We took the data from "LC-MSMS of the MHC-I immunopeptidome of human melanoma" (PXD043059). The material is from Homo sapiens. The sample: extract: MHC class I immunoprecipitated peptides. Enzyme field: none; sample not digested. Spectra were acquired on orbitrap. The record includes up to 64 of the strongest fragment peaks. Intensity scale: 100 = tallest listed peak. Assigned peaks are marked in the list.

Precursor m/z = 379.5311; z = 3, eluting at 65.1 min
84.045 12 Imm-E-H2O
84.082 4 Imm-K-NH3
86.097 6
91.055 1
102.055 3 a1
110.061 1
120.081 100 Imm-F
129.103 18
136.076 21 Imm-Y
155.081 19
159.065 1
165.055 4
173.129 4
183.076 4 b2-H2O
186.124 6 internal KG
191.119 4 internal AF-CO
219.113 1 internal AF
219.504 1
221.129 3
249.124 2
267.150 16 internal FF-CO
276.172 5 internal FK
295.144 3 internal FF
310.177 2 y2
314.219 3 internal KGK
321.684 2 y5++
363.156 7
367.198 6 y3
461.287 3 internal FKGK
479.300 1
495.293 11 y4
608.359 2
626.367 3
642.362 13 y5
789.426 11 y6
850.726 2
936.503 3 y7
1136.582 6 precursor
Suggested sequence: EAFFFKGKY (confidence 99%)
Modified residues: none; Chemical formula: C58H77N11O13; Calculated monoisotopic mass: 1135.5702 Da; Precursor mass error: +1.1 ppm; Share of listed intensity explained: 76%; Cleavages seen: 6 of 8; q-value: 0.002; Source protein: Matrix metalloproteinase-17 (MMP17, Q9ULZ9); Organism: Homo sapiens; Order not shown by the fragments: E1-A2, K8-Y9